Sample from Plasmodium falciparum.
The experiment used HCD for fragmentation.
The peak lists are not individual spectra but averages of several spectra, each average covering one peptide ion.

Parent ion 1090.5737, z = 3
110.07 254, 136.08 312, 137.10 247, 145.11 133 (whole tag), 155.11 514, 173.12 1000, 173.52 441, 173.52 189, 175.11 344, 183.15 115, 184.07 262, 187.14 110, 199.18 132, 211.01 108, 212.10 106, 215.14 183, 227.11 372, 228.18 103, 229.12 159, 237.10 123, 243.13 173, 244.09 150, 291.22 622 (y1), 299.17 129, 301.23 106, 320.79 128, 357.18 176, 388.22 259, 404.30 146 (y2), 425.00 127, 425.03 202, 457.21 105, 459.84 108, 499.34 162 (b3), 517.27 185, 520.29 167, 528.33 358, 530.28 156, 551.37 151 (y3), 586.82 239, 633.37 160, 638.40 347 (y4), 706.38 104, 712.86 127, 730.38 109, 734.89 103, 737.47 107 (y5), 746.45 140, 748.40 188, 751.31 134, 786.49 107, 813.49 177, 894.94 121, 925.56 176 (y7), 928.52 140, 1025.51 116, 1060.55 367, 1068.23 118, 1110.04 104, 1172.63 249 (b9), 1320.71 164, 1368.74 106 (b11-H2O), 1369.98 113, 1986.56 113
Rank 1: [iTRAQ4plex]-LIQSEQTDILTLLNEMDNETSVSFLK[iTRAQ4plex] - very likely, 90%
PTMs: an iTRAQ 4-plex tag on the N-terminus and an iTRAQ 4-plex tag on K26
Molecular formula: C137[13C]6H237N33[15N]2O49S
Matched intensity: 17%
Stretches of unproven order: L1-Q3, S4-I9, L10-E19, T20-S21